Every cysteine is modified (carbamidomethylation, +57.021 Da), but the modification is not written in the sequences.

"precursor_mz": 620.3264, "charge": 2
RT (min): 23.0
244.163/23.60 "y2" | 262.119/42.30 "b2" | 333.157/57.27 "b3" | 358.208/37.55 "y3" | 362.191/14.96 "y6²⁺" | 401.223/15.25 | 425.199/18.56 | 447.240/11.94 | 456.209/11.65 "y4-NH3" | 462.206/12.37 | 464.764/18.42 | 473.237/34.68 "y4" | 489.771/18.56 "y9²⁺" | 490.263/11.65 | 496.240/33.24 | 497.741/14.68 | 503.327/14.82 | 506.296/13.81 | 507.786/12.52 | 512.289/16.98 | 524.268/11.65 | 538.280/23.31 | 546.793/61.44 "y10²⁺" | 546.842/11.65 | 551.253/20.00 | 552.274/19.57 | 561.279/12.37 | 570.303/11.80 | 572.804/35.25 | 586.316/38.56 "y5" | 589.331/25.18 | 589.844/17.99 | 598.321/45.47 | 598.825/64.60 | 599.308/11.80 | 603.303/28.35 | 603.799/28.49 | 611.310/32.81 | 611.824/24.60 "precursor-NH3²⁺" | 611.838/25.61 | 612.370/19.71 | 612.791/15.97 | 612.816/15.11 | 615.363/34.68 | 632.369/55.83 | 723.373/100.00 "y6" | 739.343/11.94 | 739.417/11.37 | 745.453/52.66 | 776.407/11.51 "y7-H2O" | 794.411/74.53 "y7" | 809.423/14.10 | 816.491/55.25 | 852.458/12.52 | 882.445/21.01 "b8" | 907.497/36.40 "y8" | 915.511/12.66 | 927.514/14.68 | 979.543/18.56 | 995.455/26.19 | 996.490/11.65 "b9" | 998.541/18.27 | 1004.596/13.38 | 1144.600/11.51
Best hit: FNALAHLDNPK
Posterior probability: 99%
Other candidates: none
Modifications: none
Molecular formula: C56H86N16O16
Mass error: -2.0 ppm
Intensity explained: 37%
Observed mass: 1238.638 Da
Residues whose order the peaks leave open: P10-K11

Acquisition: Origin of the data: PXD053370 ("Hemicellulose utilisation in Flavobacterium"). The biological source of the sample is Flavobacterium sp. F52. The sample: strain: DSM2064 (UW101); material: whole cells; medium: minimal A medium with xyloglucan. Digestion was done with trypsin. Data were collected on Orbitrap Fusion.